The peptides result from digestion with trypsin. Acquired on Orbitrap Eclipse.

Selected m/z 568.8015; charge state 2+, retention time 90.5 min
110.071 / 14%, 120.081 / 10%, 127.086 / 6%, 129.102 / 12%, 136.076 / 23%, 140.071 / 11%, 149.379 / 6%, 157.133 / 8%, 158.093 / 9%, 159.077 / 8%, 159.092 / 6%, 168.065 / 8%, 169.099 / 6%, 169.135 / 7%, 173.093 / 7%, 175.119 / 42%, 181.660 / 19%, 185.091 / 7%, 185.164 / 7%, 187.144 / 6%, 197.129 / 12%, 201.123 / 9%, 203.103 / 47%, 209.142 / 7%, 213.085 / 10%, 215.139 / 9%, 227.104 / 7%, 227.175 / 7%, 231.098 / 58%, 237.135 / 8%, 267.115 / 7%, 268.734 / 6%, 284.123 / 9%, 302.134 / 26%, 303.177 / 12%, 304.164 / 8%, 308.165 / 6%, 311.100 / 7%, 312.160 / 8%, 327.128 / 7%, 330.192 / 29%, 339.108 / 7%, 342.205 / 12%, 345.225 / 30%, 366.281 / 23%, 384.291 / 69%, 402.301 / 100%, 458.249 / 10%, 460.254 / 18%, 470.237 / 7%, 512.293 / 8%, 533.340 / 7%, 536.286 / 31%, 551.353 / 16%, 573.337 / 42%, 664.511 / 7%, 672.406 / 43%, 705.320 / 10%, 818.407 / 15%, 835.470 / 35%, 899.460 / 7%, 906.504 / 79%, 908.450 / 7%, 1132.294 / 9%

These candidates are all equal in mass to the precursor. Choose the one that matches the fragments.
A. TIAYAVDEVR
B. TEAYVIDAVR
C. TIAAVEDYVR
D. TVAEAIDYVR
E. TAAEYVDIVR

Candidate B.

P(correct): 99%
Assigned peaks: 136.076 (imm(Y)), 158.093 (y1-NH3), 175.119 (y1), 203.103 (a2), 213.085 (b2-H2O), 231.098 (b2), 284.123 (b3-H2O), 302.134 (b3), 345.225 (y3), 460.254 (y4), 573.337 (y5), 672.406 (y6), 835.470 (y7), 906.504 (y8)